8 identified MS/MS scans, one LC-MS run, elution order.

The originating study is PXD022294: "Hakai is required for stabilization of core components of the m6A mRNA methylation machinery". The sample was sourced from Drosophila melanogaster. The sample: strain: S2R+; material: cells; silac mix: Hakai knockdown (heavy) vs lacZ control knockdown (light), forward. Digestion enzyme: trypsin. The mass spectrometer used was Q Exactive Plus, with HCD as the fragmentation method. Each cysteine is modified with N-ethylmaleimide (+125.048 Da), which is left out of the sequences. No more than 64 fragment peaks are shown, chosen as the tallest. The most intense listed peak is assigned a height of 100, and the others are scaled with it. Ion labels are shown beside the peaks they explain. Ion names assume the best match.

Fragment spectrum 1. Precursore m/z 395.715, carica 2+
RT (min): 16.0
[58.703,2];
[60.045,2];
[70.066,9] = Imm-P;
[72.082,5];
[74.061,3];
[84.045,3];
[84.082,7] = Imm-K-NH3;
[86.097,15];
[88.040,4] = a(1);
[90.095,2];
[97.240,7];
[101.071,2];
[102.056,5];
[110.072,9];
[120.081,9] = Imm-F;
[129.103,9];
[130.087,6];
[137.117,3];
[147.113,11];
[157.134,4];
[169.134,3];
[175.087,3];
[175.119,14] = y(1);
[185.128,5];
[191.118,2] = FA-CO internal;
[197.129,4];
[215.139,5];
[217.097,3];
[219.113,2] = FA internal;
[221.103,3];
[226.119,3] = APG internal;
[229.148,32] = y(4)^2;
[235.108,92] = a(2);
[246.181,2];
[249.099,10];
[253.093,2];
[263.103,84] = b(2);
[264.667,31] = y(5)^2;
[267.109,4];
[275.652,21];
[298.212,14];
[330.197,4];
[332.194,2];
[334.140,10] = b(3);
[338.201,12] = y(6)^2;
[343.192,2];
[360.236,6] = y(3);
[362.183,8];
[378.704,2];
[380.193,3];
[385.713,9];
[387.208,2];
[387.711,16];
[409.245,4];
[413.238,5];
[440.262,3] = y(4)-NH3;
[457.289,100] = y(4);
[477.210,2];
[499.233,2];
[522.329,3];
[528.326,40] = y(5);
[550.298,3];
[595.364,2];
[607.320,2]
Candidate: DFAPGKR
Chance of being right: 0.95
Mods: none
Formula: C35H55N11O10
Bond coverage: 5 of 6
Protein's organism: Drosophila melanogaster
Order not fixed by the main ion series: G5-K6

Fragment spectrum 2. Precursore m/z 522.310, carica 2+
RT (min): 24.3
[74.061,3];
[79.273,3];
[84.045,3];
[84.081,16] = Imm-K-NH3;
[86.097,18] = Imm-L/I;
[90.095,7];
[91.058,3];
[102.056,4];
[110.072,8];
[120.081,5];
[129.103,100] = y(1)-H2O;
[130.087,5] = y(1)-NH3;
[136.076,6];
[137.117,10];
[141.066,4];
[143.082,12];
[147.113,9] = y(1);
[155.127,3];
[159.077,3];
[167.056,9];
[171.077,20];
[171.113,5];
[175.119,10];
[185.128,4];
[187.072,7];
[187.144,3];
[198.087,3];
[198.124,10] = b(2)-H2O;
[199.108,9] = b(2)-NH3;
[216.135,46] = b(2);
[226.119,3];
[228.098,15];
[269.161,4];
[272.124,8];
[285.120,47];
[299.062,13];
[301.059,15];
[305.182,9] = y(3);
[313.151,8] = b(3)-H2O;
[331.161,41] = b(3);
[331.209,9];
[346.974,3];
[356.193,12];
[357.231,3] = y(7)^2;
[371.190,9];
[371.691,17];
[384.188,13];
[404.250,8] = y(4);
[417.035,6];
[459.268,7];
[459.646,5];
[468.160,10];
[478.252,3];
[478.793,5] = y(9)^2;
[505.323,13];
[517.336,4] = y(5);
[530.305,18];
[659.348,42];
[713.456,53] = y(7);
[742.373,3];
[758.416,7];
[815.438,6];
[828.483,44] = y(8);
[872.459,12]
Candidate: SKDPVIVSAK
Chance of being right: 0.99
Mods: none
Formula: C46H82N12O15
Bond coverage: 7 of 9
Protein's organism: Drosophila melanogaster
Order not fixed by the main ion series: P4-V5, S8-A9

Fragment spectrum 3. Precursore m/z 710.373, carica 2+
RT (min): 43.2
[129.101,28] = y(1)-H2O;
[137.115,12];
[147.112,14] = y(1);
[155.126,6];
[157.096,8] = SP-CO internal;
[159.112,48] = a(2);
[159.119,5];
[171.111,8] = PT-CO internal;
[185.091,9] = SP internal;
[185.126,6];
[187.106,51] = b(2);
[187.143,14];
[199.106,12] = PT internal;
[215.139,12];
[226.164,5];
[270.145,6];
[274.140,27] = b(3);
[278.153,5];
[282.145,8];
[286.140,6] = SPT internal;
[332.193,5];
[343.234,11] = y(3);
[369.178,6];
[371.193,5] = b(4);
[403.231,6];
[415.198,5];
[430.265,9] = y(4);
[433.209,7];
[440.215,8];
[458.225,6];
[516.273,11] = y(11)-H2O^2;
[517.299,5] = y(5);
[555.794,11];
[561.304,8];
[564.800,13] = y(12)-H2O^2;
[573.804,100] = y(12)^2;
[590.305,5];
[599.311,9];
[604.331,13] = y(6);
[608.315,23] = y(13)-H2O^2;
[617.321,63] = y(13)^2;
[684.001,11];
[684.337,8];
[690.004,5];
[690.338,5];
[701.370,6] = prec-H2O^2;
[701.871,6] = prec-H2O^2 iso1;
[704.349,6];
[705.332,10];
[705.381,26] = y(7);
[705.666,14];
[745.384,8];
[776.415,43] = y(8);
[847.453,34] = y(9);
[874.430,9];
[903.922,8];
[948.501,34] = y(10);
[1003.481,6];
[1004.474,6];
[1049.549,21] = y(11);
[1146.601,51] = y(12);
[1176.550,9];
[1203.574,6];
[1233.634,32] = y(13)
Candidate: SVSPTTAATSSSPVK
Chance of being right: 0.99
Mods: none
Formula: C59H102N16O24
Bond coverage: 12 of 14
Order not fixed by the main ion series: S1-V2, P13-V14

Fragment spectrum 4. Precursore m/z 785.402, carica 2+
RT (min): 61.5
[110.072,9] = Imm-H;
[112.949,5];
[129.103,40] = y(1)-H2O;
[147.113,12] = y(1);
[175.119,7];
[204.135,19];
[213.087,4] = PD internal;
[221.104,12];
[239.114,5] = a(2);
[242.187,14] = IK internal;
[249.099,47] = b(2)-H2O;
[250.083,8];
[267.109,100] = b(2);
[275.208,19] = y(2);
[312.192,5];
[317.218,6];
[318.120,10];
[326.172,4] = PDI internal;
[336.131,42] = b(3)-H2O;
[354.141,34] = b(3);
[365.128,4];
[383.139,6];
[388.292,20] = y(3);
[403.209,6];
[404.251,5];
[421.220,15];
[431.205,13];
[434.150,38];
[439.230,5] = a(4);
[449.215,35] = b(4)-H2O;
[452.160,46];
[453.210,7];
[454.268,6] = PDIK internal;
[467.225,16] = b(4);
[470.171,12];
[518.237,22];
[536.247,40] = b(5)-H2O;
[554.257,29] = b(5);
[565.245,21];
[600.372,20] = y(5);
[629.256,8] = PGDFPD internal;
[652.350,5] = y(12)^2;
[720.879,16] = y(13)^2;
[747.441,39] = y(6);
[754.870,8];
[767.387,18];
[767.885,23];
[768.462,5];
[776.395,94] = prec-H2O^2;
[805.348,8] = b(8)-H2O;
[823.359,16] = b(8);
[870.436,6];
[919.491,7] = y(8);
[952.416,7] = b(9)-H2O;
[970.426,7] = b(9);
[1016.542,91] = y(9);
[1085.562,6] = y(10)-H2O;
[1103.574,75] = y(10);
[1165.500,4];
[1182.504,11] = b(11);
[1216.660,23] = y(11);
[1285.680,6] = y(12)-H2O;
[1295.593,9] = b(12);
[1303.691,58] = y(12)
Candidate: EHSISPGDFPDIKK
Chance of being right: 0.99
Mods: none
Formula: C70H108N18O23
Bond coverage: 11 of 13
Protein's organism: Drosophila melanogaster
Order not fixed by the main ion series: G7-D8, P10-D11

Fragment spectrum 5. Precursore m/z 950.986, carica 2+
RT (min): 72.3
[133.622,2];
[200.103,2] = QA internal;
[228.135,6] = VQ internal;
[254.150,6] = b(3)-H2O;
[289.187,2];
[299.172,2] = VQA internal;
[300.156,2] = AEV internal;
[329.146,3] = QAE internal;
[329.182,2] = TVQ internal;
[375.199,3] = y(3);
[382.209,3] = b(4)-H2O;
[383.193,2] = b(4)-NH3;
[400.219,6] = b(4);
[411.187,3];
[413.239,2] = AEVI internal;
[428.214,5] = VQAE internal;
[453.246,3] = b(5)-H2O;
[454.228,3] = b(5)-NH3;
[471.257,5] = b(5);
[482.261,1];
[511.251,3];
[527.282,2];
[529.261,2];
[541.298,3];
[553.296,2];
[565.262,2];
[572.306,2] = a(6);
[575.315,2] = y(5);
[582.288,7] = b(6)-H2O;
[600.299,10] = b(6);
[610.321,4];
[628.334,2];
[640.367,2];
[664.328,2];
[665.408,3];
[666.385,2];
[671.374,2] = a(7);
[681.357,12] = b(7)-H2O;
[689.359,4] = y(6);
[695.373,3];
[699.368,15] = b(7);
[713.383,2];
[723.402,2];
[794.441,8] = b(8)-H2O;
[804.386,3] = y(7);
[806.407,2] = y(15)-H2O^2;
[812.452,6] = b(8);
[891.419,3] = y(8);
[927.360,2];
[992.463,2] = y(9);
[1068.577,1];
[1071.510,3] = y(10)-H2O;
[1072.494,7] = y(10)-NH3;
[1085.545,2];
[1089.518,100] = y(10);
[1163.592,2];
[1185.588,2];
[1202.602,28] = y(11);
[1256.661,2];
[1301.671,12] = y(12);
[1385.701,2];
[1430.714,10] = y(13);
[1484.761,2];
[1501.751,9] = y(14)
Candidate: ATVQAEVIPTSDNSLNNK
Chance of being right: 0.99
Mods: none
Formula: C79H133N23O31
Bond coverage: 11 of 17
Protein's organism: Drosophila melanogaster
Order not fixed by the main ion series: A1-Q4, S14-L15, N16-K18

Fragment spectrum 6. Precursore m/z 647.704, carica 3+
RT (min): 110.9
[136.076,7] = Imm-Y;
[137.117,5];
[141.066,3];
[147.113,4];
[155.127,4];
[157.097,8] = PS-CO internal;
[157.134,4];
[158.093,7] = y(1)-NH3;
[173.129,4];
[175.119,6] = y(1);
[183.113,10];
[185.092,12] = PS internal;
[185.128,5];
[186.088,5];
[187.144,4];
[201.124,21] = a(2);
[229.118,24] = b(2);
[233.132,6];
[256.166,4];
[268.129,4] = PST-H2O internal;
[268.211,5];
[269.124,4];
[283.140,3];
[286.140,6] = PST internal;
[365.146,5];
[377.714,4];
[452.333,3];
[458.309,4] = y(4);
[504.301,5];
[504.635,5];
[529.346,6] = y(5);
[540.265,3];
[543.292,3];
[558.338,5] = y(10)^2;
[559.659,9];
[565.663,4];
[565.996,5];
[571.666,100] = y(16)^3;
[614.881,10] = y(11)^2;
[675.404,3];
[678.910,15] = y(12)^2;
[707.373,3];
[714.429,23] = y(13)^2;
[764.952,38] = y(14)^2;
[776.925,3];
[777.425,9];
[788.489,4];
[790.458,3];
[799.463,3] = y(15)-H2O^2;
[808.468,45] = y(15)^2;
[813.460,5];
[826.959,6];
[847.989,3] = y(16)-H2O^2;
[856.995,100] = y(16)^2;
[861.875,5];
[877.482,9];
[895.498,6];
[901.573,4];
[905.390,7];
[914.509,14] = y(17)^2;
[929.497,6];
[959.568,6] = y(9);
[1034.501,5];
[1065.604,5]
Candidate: IDPSTAQIRPYAVAAVLR
Chance of being right: 0.99
Mods: none
Formula: C87H145N25O25
Bond coverage: 12 of 17
Protein's organism: Drosophila melanogaster
Order not fixed by the main ion series: P10-V13, A15-L17

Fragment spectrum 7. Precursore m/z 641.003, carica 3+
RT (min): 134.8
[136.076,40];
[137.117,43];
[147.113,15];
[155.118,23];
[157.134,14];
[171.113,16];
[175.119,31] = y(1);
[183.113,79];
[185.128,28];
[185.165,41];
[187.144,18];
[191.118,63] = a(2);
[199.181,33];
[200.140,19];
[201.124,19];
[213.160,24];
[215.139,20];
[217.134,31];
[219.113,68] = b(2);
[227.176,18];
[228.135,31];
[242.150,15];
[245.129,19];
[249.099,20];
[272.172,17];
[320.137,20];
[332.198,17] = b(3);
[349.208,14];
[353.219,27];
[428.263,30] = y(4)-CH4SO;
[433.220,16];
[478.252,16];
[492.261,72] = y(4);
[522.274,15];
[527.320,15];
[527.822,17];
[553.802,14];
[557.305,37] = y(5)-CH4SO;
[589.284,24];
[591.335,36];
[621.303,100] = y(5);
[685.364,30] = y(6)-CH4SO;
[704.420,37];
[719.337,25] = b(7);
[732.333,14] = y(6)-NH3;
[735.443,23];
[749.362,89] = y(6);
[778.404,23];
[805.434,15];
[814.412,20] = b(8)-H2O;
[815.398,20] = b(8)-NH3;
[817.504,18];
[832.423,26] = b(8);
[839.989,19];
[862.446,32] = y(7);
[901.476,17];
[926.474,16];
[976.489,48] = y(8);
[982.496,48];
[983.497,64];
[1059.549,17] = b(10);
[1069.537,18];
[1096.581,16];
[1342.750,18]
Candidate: AFLTNGDLLNLQEGIM[Oxidation]R
Chance of being right: 0.99
Mods: oxidation on M16
Formula: C83H137N23O27S
Bond coverage: 10 of 16
Protein's organism: Drosophila melanogaster
Order not fixed by the main ion series: A1-F2, T4-D7, G14-M16

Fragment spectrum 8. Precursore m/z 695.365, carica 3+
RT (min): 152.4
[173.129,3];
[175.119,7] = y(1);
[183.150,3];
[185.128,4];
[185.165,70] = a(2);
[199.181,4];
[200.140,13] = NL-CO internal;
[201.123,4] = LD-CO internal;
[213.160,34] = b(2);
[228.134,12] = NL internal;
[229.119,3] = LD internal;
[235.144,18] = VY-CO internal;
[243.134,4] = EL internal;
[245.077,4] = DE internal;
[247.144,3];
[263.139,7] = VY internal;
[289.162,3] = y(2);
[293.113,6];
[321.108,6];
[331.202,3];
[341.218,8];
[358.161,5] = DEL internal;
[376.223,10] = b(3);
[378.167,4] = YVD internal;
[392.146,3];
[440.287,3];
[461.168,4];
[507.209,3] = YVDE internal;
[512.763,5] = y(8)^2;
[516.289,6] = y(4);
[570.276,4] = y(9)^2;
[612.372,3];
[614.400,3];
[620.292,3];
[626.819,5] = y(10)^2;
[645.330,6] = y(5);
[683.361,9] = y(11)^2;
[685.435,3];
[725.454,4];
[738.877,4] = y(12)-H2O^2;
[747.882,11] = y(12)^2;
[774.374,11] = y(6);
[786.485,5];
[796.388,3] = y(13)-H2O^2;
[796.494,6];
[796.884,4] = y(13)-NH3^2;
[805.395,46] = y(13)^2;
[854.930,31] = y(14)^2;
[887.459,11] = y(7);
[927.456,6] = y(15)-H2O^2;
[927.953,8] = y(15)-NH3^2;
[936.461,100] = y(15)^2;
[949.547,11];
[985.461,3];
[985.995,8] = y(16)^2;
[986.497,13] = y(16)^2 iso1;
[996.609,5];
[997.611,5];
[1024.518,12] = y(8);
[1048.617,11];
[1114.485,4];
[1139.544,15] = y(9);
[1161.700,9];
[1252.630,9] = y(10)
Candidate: LVYVDELLDHLEENLNR
Chance of being right: 0.99
Mods: none
Formula: C92H146N24O31
Bond coverage: 15 of 16
Protein's organism: Drosophila melanogaster
Order not fixed by the main ion series: N14-L15